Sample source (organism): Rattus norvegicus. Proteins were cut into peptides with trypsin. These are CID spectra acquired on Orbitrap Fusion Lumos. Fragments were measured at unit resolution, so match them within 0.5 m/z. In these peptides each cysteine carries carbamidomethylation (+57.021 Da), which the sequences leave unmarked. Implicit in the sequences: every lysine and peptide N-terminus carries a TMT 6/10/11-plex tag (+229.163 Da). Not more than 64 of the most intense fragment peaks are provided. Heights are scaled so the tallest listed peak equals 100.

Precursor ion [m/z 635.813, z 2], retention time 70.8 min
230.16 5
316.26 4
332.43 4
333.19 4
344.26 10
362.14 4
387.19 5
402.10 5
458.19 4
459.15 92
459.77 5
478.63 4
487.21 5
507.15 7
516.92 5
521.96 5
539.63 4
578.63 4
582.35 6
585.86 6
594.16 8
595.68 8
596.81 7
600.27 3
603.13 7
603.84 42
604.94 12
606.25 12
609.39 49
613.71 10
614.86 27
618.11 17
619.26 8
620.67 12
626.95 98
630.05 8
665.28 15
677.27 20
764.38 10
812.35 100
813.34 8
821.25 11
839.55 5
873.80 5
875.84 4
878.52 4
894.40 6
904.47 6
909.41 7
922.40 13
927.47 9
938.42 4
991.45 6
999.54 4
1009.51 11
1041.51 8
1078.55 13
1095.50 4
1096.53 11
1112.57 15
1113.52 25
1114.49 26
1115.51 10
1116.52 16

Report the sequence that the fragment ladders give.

At charge 2+, a precursor m/z of 635.813 gives a neutral mass of 1269.611 Da.

Reading from the C-terminal end, the y series starts at water plus a proton (19.018):
y? 507.15: +488.13 = a gap (could be K(+229.16) + M, in either order)
y? 594.16: +87.01 = S
y? 665.28: +71.12 = A
y? 812.35: +147.07 = F
y? 927.47: +115.12 = D
The whole peptide (MH+) lies 343.15 above the last y ion, matching N with the terminal +229.16

b ions: N-terminus first, starting mass one proton (1.007):
b1 344.26: +343.25 = N with the terminal +229.16
b2 459.15: +114.89 = D
b3 606.25: +147.10 = F
b4 677.27: +71.02 = A
b5 764.38: +87.11 = S
b6 821.25: +56.87 = G
b7 922.40: +101.15 = T
b8 1009.51: +87.11 = S
b9 1096.53: +87.02 = S
Last b ion to MH+ minus water: 156.08 = R

The peptide that matches is NDFASGTSSR, with a calculated mass of 1269.615 Da.

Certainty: 0.99
Peak labels: a1 (316.26) | b1 (344.26) | b2 (459.15) | y5 (507.15) | y6 (594.16) | b3 (606.25) | precursor-H2O 2+ (626.95) | y7 (665.28) | b4 (677.27) | b5 (764.38) | y8 (812.35) | y8 iso1 (813.34) | b6 (821.25) | a7 (894.40) | b7-H2O (904.47) | y9-H2O (909.41) | b7 (922.40) | y9 (927.47) | b8-H2O (991.45) | b8 (1009.51) | b9-H2O (1078.55) | b9 (1096.53)